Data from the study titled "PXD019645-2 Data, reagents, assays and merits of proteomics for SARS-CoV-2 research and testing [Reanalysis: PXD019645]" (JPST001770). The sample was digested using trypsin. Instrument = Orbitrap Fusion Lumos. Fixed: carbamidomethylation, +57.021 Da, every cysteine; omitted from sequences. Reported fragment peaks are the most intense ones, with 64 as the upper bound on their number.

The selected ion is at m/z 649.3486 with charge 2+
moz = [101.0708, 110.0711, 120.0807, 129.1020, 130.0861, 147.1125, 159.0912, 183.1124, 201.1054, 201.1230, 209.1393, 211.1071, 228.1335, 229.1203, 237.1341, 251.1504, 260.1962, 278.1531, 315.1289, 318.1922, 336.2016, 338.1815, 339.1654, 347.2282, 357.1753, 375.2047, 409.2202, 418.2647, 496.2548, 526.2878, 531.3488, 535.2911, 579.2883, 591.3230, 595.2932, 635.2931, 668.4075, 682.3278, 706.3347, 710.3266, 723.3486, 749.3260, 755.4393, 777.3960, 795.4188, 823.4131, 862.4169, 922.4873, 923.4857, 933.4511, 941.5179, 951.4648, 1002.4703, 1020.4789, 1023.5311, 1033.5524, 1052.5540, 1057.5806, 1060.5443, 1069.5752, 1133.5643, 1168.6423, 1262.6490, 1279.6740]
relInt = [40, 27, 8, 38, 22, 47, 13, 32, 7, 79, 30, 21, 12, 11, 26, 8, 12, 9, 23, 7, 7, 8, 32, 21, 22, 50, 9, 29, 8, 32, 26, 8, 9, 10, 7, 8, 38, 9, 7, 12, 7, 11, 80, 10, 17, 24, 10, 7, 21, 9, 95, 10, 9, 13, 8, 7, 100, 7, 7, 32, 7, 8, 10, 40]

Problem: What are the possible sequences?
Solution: EVQWSHLASLK 99%

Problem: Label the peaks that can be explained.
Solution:
- imm Q, 101.0708
- imm H, 110.0711
- y1-H2O, 129.1020
- y1-NH3, 130.0861
- y1, 147.1125
- imm W, 159.0912
- a2, 201.1230
- b2-H2O, 211.1071
- int. VQ, 228.1335
- b2, 229.1203
- int. HL, 251.1504
- y2, 260.1962
- int. SHL, 338.1815
- b3-H2O, 339.1654
- y3, 347.2282
- b3, 357.1753
- int. SHLA, 409.2202
- y4, 418.2647
- y9-H2O^2, 526.2878
- y5, 531.3488
- y9^2, 535.2911
- y6, 668.4075
- y7, 755.4393
- b7-H2O, 862.4169
- b8-H2O, 933.4511
- y8, 941.5179
- b8, 951.4648
- b9-H2O, 1020.4789
- y9-NH3, 1052.5540
- y9, 1069.5752
- b10-H2O, 1133.5643
- y10, 1168.6423

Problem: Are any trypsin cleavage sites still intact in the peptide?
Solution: No site was missed.

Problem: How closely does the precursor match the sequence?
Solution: With a calculated m/z of 649.3486, the error comes to 0.0 ppm.

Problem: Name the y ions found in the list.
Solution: y1, y2, y3, y4, y5, y6, y7, y8, y9 and y10.

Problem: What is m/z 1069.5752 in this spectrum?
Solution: At m/z 1069.5752: y9, corresponding to the last 9 residues (QWSHLASLK), charge 1+.